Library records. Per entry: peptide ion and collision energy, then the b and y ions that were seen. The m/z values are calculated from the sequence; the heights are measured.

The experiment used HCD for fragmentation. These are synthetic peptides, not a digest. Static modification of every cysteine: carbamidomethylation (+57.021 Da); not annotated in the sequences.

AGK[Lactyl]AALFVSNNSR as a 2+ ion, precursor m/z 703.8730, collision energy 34
129.07	4	b2+
175.12	10	y1+
262.15	3	y2+
329.18	97	b3+
376.19	3	y3+
400.22	26	b4+
471.26	17	b5+
490.24	9	y4+
573.30	1	b11++
577.27	45	y5+
584.34	6	b6+
676.34	48	y6+
731.41	3	b7+
823.41	100	y7+
936.49	75	y8+
1007.53	87	y9+
1078.56	71	y10+
1278.68	3	y11+

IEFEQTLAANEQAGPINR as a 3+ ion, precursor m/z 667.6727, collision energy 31
175.12	43	y1+
243.13	47	b2+
250.15	12	y4++
278.66	2	y5++
289.16	14	y2+
390.20	6	b3+
402.25	7	y3+
442.73	5	y8++
499.30	52	y4+
556.32	100	y5+
627.36	91	y6+
748.35	11	b6+
755.42	36	y7+
861.44	13	b7+
884.46	20	y8+
932.47	4	b8+
944.46	1	y17++
998.50	16	y9+
1069.54	12	y10+
1140.58	6	y11+
1246.59	6	b11+
1253.66	3	y12+

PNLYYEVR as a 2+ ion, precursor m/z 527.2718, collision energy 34
175.12	86	y1+
212.10	100	b2+
274.19	51	y2+
325.19	24	b3+
403.23	12	y3+
566.29	66	y4+
729.36	75	y5+
842.44	88	y6+
956.48	75	y7+

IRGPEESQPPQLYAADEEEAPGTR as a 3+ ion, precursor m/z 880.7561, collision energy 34
175.12	11	y1+
215.62	1	y4++
270.19	2	b2+
277.16	3	b5++
333.19	2	y3+
430.24	36	y4+
449.22	5	b8++
497.75	6	b9++
501.28	22	y5+
546.28	3	b10++
553.31	5	b5+
610.31	15	b11++
630.32	15	y6+
666.85	18	b12++
682.35	7	b6+
748.38	9	b13++
759.36	16	y7+
769.38	7	b7+
783.90	6	b14++
819.42	2	b15++
823.89	2	y15++
872.41	35	y16++
888.41	22	y8+
897.44	100	b8+
994.50	4	b9+
1003.43	34	y9+
1074.47	45	y10+
1145.51	45	y11+
1219.61	13	b11+
1308.57	32	y12+
1332.69	11	b12+
1421.65	10	y13+
1495.75	4	b13+
1549.71	3	y14+
1566.79	1	b14+
1646.77	6	y15+
1743.82	2	y16+

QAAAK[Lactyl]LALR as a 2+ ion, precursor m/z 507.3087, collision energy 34
175.12	42	y1+
200.10	12	b2+
271.14	6	b3+
288.20	14	y2+
336.72	8	y5++
342.18	9	b4+
359.24	44	y3+
372.24	5	y6++
407.76	1	y7++
472.32	81	y4+
672.44	48	y5+
743.48	59	y6+
814.51	100	y7+
839.50	1	b8+
885.55	21	y8+

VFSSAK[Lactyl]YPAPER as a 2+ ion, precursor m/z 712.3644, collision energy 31
175.12	100	y1+
247.14	23	b2+
304.16	2	y2+
334.18	2	b3+
401.21	11	y3+
428.22	2	b7++
466.75	4	y7++
472.25	2	y4+
569.30	59	y5+
692.36	3	b6+
732.37	26	y6+
932.48	12	y7+
1003.52	8	y8+
1023.51	2	b9+
1090.55	11	y9+
1177.58	25	y10+

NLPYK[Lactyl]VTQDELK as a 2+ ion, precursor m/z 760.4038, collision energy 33
147.11	42	y1+
228.13	19	b2+
260.20	22	y2+
325.19	14	b3+
389.24	4	y3+
504.27	10	y4+
598.31	8	y9++
632.33	12	y5+
646.84	86	y10++
733.37	64	y6+
832.44	59	y7+
1032.56	69	y8+
1195.62	39	y9+
1292.67	100	y10+

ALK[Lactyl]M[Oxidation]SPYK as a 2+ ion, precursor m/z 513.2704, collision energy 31
147.11	39	y1+
185.13	25	b2+
310.18	5	y2+
321.15	1	y5++
385.24	17	b3+
407.23	13	y3+
421.21	21	y6++
477.75	34	y7++
494.26	18	y4+
532.28	1	b4+
619.31	1	b5+
641.30	48	y5+
841.41	100	y6+
879.43	3	b7+
954.50	3	y7+